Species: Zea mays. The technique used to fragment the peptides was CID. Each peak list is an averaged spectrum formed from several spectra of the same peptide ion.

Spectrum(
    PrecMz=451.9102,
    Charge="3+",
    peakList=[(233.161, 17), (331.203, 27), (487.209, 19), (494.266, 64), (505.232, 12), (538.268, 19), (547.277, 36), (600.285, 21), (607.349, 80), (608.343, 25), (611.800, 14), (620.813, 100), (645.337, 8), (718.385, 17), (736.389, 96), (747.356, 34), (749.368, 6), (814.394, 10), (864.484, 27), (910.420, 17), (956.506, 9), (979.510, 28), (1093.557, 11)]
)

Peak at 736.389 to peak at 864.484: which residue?
The peaks are 128.095 apart, matching lysine (K) with residue mass 128.095.

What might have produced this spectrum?
IFNDKELYVGR
Confidence: 99%

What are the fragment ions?
620.813	y10^2+
736.389	y6
607.349	y5
494.266	y4
547.277	y9^2+
747.356	b6
979.510	y8
864.484	y7
331.203	y3
608.343	y5 13C
487.209	internal-NDKE
538.268	y9-18^2+
233.161	a2
718.385	y6-18
505.232	internal-FNDK
1093.557	y9

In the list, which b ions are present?
b6.